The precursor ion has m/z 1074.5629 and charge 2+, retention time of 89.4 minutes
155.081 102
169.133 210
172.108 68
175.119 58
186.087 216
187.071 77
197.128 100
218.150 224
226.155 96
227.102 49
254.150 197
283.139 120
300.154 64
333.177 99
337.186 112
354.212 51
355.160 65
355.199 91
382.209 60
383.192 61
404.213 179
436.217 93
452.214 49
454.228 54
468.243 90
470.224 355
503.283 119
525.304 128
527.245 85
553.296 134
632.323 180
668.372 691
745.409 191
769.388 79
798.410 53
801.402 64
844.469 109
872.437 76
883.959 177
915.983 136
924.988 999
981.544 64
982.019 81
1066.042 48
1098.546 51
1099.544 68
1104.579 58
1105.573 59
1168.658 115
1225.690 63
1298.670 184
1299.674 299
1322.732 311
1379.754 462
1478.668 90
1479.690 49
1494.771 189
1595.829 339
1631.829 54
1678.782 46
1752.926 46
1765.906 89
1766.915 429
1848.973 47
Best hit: EGLPGVTDGPGPNLVIEVADAK - 99%
Modified residues: none; Molecular formula: C94H154N24O33; Share of listed intensity explained: 56%; Bond coverage: 16 of 21; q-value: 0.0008; From protein: Peptidyl-prolyl cis-trans isomerase (Pden_1916, A1B3B6); Residues: 20-41; Order not shown by the fragments: E1-G2, P4-G5, P12-L14, A21-K22
Fragment matches:
155.081 102 internal PG
169.133 210 ?
172.108 68 ?
175.119 58 ?
186.087 216 ?
187.071 77 b(2)
197.128 100 ?
218.150 224 y(2)
226.155 96 ?
227.102 49 ?
254.150 197 internal PGV
283.139 120 ?
300.154 64 b(3)
333.177 99 y(3)
337.186 112 ?
354.212 51 ?
355.160 65 ?
355.199 91 internal PGVT
382.209 60 internal GPNL
383.192 61 ?
404.213 179 y(4)
436.217 93 b(5)-H2O
452.214 49 ?
454.228 54 b(5)
468.243 90 ?
470.224 355 internal PGVTD
503.283 119 y(5)
525.304 128 a(6)
527.245 85 internal PGVTDG
553.296 134 b(6)
632.323 180 y(6)
668.372 691 ?
745.409 191 y(7)
769.388 79 ?
798.410 53 y(16) 2+
801.402 64 ?
844.469 109 y(8)
872.437 76 ?
883.959 177 ?
915.983 136 y(19)-H2O 2+
924.988 999 y(19) 2+
981.544 64 ?
982.019 81 ?
1066.042 48 precursor-NH3 2+
1098.546 51 ?
1099.544 68 ?
1104.579 58 ?
1105.573 59 ?
1168.658 115 y(11)
1225.690 63 y(12)
1298.670 184 ?
1299.674 299 ?
1322.732 311 y(13)
1379.754 462 y(14)
1478.668 90 ?
1479.690 49 ?
1494.771 189 y(15)
1595.829 339 y(16)
1631.829 54 ?
1678.782 46 ?
1752.926 46 ?
1765.906 89 ?
1766.915 429 ?
1848.973 47 y(19)

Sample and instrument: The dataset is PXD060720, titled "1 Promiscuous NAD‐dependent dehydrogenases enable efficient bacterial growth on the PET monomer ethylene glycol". The sample material stems from Paracoccus denitrificans SD1. Digestion was done with trypsin. MS2 spectra: HCD, acquired on Orbitrap Exploris 480.